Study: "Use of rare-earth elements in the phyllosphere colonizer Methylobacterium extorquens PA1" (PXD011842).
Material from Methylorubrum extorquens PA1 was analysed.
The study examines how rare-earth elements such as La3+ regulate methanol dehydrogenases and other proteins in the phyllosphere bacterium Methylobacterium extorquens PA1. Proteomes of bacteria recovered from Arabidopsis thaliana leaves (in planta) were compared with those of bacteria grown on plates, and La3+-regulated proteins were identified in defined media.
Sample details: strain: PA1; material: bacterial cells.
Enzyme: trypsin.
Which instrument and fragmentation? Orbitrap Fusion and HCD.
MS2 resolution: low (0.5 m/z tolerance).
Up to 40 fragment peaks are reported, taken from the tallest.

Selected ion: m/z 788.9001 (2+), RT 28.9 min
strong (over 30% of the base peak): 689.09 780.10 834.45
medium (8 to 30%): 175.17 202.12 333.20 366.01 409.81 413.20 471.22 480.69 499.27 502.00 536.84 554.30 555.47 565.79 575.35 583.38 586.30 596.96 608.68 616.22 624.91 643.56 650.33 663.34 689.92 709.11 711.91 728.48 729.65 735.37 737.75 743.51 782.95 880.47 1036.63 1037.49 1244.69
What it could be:
1. AEALRSDATSIEASR	99%
Molecular formula: C63H109N21O26 | Mass error: +0.2 ppm | Share of listed intensity explained: 46% | Source protein: DUF4142 domain-containing protein (TK0001_0432, A0A2N9AI62) | Protein's organism: Methylorubrum extorquens | Neutral mass: 1575.786 Da | Residues whose order the peaks leave open: A1-E2, A3-L4, S6-D7, A8-S10, I11-E12, A13-S14
Ion assignments: 175.17 (y1); 333.20 (y3); 502.00 (b10 2+); 575.35 (y5); 596.96 (y11 2+); 689.09 (y13 2+); 743.51 (b7); 780.10 (prec-H2O 2+); 834.45 (y8); 1036.63 (y10); 1244.69 (b12)